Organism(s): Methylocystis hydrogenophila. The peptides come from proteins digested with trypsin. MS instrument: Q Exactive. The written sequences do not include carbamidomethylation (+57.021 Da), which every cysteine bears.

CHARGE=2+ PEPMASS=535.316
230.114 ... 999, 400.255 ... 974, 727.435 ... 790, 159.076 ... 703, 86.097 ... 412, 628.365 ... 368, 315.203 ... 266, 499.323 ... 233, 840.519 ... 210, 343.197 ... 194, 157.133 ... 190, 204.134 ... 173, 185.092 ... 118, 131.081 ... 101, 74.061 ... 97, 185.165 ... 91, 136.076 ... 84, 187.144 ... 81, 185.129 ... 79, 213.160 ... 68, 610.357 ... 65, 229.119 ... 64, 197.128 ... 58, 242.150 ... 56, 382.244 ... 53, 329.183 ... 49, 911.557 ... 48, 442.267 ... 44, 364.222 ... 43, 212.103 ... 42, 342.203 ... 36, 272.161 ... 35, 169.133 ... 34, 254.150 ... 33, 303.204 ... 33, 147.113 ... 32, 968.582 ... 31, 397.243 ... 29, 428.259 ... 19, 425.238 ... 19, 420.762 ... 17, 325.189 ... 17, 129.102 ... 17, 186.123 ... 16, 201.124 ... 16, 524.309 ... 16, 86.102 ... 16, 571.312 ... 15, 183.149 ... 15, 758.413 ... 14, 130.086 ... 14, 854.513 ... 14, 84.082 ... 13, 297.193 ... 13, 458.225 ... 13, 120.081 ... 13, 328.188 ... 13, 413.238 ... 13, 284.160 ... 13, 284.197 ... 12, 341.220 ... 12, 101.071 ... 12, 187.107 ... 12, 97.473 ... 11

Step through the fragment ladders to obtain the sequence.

Precursor m/z = 535.316, charge = 2+, neutral mass = 1068.617 Da.

The y series is read from the C-terminus and starts from water plus a proton (19.018):
y1 147.113: +128.095 = K
y2 204.134: +57.021 = G
y3 303.204: +99.070 = V
y4 400.255: +97.051 = P
y5 499.323: +99.068 = V
y6 628.365: +129.042 = E
y7 727.435: +99.070 = V
y8 840.519: +113.084 = L/I
y9 911.557: +71.038 = A
y10 968.582: +57.025 = G
MH+ exceeds the last y ion by 101.04, corresponding to T

The b ions, taken from the N-terminus, build up from a proton (1.007):
b2 159.076: +158.069 = possibly A + S, or G + T (order not shown)
b3 230.114: +71.038 = A
b4 343.197: +113.083 = L/I
b5 442.267: +99.070 = V
b6 571.312: +129.045 = E

We match the spectrum to TGAIVEVPVGK, calculated mass 1068.618 Da. The masses do not tell L from I, so that choice is not read from the ladders.

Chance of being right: 99%
Fragment annotation: 74.061 [a1], 84.082 [Imm-K-NH3], 86.097 [Imm-L/I], 129.102 [y1-H2O], 130.086 [y1-NH3], 131.081 [a2], 147.113 [y1], 157.133 [internal-AI-CO], 159.076 [b2], 169.133 [internal-VP-CO], 185.129 [internal-AI], 185.165 [internal-IV-CO], 186.123 [y2-H2O], 187.107 [y2-NH3], 197.128 [internal-VP], 201.124 [internal-VE-CO], 204.134 [y2], 212.103 [b3-H2O], 213.160 [internal-IV], 229.119 [internal-VE], 230.114 [b3], 242.150 [internal-GAI], 254.150 [internal-PVG], 284.197 [internal-AIV], 303.204 [y3], 315.203 [a4], 325.189 [b4-H2O], 328.188 [internal-VEV], 341.220 [internal-GAIV], 342.203 [internal-IVE], 343.197 [b4], 364.222 [y7^2], 382.244 [y4-H2O], 400.255 [y4], 413.238 [internal-AIVE], 420.762 [y8^2], 425.238 [internal-VEVP], 442.267 [b5], 499.323 [y5], 571.312 [b6], 610.357 [y6-H2O], 628.365 [y6], 727.435 [y7], 840.519 [y8], 911.557 [y9], 968.582 [y10]